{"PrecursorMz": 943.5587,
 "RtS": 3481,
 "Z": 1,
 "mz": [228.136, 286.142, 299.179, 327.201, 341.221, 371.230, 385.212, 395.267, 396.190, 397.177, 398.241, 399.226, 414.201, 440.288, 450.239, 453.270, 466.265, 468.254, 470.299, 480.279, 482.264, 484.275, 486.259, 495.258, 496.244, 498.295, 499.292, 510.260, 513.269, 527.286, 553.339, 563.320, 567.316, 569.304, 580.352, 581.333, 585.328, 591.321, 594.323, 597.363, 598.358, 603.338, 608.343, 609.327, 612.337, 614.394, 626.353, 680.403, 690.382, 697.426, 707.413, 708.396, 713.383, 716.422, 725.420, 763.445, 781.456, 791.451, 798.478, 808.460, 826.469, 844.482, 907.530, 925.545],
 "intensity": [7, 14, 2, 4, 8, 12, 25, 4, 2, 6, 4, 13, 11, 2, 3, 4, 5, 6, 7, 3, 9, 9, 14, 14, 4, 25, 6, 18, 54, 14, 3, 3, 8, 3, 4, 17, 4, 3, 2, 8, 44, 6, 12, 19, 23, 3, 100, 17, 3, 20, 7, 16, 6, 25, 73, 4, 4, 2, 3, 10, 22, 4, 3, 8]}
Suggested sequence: VQIGDIVTV, probability 0.99
Calculated monoisotopic mass: 942.5386 Da; Precursor mass error: +13.6 ppm; Matched intensity: 66%; Cleavages seen: 8 of 8; Protein: Small ribosomal subunit protein uS17 (RPS11, P62280); Residues: 120-128; Taxon: Homo sapiens; Precursor neutral mass: 942.551 Da; Residues whose order the peaks leave open: none
Interpreted peaks: 228.136 (b2); 286.142 (int. IGD); 341.221 (b3); 385.212 (int. GDIV); 398.241 (b4); 399.226 (int. IGDI); 414.201 (int. QIGD); 495.258 (b5-H2O); 496.244 (b5-NH3); 513.269 (b5); 585.328 (y6-H2O); 598.358 (a6); 603.338 (y6); 608.343 (b6-H2O); 609.327 (b6-NH3); 626.353 (b6); 697.426 (a7); 707.413 (b7-H2O); 708.396 (b7-NH3); 716.422 (y7); 725.420 (b7); 798.478 (a8); 808.460 (b8-H2O); 826.469 (b8); 844.482 (y8); 925.545 (parent-H2O)

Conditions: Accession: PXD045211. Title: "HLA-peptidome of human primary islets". The biological source of the sample is Homo sapiens. The sample: material: pancreatic islets; clinical group: non-diabetic donor; treatment: none (untreated); extract: HLA class I-bound peptides (W6/32 immunoprecipitation). No protease step here; the peptides were measured undigested. The mass spectrometer used for acquisition was timsTOF SCP.